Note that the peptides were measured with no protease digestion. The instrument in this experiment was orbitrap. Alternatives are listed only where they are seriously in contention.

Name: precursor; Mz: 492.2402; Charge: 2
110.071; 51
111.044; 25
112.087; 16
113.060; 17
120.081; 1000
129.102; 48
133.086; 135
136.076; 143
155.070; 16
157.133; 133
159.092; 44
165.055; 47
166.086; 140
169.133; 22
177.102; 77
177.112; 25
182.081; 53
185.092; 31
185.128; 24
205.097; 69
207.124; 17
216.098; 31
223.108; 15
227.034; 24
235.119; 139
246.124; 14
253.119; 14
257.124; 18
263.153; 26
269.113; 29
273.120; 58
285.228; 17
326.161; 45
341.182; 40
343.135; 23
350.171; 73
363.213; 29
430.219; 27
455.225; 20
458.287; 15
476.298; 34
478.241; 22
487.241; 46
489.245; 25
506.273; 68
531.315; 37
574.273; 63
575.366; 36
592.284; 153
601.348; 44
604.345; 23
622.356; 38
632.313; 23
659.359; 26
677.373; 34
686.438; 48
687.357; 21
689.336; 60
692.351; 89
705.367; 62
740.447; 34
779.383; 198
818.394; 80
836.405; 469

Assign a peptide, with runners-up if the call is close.
#1 FGSWRPSF | high

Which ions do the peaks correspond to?
- Imm-R-NH3, 112.087
- Imm-F, 120.081
- Imm-W, 159.092
- y1, 166.086
- a2, 177.102
- int(PS), 185.092
- b2, 205.097
- y2, 253.119
- y3, 350.171
- int(SWR), 430.219
- int(GSWR), 487.241
- y4-NH3, 489.245
- y4, 506.273
- y5, 692.351
- y6, 779.383
- b7, 818.394
- y7, 836.405

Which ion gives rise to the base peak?
For m/z 120.081, the assignment is Imm-F: the immonium ion of phenylalanine.

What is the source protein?
Collagen alpha-3(VI) chain (COL6A3, P12111), residues 2599 to 2606.